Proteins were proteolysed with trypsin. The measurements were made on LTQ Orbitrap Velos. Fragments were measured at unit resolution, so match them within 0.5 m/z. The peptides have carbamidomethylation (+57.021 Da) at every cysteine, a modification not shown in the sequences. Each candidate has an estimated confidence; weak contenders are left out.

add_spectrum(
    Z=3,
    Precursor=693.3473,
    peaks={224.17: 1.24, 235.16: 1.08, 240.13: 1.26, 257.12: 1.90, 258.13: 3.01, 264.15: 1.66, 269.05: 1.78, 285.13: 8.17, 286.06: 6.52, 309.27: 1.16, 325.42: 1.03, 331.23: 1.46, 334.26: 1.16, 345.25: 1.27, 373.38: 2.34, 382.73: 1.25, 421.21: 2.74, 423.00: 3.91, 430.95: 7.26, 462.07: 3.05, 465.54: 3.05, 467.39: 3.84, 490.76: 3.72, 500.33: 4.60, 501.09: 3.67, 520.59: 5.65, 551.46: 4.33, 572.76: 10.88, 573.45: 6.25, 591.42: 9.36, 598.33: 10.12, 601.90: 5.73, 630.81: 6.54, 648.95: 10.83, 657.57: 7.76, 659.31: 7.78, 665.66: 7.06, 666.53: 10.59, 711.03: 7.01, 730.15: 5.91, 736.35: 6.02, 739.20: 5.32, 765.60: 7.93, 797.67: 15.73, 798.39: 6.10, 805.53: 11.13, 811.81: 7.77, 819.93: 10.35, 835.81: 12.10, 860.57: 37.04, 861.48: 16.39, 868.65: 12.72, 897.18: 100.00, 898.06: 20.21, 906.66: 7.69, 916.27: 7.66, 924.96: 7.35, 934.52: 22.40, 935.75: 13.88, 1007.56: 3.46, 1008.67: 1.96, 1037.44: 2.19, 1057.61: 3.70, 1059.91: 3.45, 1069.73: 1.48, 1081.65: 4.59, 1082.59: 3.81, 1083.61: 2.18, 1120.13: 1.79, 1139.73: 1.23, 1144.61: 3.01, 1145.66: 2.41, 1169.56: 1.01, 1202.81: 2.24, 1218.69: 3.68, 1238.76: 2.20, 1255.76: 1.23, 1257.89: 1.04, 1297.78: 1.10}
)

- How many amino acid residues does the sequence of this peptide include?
  18 residues in total.

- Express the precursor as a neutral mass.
  Subtract 1.00728 from the m/z and multiply the result by 3: 2077.020 Da.

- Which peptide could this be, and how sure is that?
  (+26)-VCPSHVLDFHPGDAFVVR
Estimated probability: 85%
Other contenders: none of these (confidence 15%)

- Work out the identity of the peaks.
  258.13,a2
373.38,y3
430.95,y8++
572.76,y10++
591.42,y5
598.33,y16+++
860.57,y8
861.48,y8 13C
897.18,y16++
934.52,b8
1081.65,b9
1082.59,b9 13C
1144.61,y10
1145.66,y10 13C
1218.69,b10

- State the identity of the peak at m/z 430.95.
  At m/z 430.95 the ion is y8++, which denotes the last 8 residues (PGDAFVVR), charge 2+.

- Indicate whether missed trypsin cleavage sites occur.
  None present.

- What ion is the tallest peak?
  You are looking at y16++ at m/z 897.18, which corresponds to the last 16 residues (PSHVLDFHPGDAFVVR), charge 2+.